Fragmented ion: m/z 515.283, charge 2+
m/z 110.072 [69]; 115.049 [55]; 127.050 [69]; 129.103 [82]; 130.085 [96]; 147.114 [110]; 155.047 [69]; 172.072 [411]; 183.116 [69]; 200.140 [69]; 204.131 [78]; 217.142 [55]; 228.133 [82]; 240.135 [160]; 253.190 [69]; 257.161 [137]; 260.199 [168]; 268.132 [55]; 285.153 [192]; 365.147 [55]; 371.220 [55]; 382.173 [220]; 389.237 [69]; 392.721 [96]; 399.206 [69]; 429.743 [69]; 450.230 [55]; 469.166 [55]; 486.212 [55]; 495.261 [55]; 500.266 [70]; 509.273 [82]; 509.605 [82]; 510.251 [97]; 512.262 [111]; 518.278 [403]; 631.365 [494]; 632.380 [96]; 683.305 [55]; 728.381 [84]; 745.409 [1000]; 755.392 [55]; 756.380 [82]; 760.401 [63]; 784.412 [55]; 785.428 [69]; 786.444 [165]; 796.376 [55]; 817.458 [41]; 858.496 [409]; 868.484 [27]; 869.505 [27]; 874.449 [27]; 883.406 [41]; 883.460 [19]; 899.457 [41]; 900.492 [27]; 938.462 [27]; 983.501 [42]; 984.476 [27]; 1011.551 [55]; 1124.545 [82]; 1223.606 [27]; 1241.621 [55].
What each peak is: 129.103 y1-H2O, 130.085 y1-NH3, 147.114 y1, 155.047 b2-NH3, 172.072 b2, 200.140 internal-NI-CO, 228.133 internal-NI, 257.161 a3, 260.199 y2, 268.132 b3-NH3, 285.153 b3, 382.173 b4-NH3, 389.237 y3, 399.206 b4, 429.743 y7^2+, 495.261 b5-NH3, 500.266 y4-H2O, 518.278 y4, 631.365 y5, 728.381 y6-NH3, 745.409 y6, 858.496 y7, 883.460 b8
Possible sequences:
- GNINIEELK [99%]
Formula: C44H76N12O16 | Explained intensity: 63% | Cleavages seen: 7 of 8 | Protein: Glycine cleavage system P protein (LOC101506313, A0A1S3E6U3) | Organism: Cicer arietinum | Observed mass: 1028.551 Da

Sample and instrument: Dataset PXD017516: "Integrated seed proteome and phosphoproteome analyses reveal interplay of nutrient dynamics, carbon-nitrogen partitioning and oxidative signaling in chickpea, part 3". Sample source (organism): Cicer arietinum. For digestion, trypsin was used. The measurements were made on TripleTOF 6600.